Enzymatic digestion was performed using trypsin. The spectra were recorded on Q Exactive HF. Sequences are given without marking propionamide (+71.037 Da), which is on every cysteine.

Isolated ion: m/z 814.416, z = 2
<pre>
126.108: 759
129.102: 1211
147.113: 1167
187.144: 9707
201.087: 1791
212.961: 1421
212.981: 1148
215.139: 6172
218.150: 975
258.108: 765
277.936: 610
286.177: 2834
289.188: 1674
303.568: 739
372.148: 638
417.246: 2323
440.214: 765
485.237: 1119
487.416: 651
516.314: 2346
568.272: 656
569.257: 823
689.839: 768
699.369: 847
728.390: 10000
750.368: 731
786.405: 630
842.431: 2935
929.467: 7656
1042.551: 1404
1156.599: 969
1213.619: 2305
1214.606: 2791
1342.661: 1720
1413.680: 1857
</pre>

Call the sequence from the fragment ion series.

Precursor at m/z 814.416 and 2+, hence neutral mass 1626.817 Da.

With water plus a proton (19.018) as the starting point, the y ladder from the C-terminus reads:
y1 147.113: +128.095 = K
y2 218.150: +71.037 = A
y3 289.188: +71.038 = A
y4 417.246: +128.058 = Q
y5 516.314: +99.068 = V
y7 728.390: +212.076 = a gap that could be D + P
y8 842.431: +114.041 = N
y9 929.467: +87.036 = S
y10 1042.551: +113.084 = L/I
y11 1156.599: +114.048 = N
y12 1213.619: +57.020 = G
y13 1342.661: +129.042 = a gap consistent with E
y14 1413.680: +71.019 = A
Interval from the last y ion to the full peptide (MH+): 214.14 = a gap that could be L/I + T

b ions in order from the N-terminus, measured from a proton (1.007):
b2 215.139: +214.132 = a gap that could be L/I + T
b3 286.177: +71.038 = A
b 699.369: +413.192 = an unread stretch
b 786.405: +87.036 = S

Partial sequence: (214.132 Da)A(129.042 Da)GNLSN(212.076 Da)VQAAK. Mass does not tell L from I, so L stands for either.

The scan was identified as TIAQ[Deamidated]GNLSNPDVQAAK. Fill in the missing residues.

TI accounts for the 214.132 gap (calc. 214.132).
Q[Deamidated] accounts for the 129.042 gap (calc. 129.043).
PD accounts for the 212.076 gap (calc. 212.080).
Whole peptide: calculated 1626.821 Da, measured 1626.817.

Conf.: highly likely, 95%
Fragment ions:
- 129.102: y1-18
- 147.113: y1
- 187.144: a2
- 201.087: int(AQ[Deamidated])
- 215.139: b2
- 218.150: y2
- 258.108: int(AQ[Deamidated]G)
- 286.177: b3
- 289.188: y3
- 372.148: int(AQ[Deamidated]GN)
- 417.246: y4
- 440.214: int(PDVQ)
- 516.314: y5
- 568.272: b6-18
- 569.257: b6-17
- 699.369: b7
- 728.390: y7
- 786.405: b8
- 842.431: y8
- 929.467: y9
- 1042.551: y10
- 1156.599: y11
- 1213.619: y12
- 1342.661: y13
- 1413.680: y14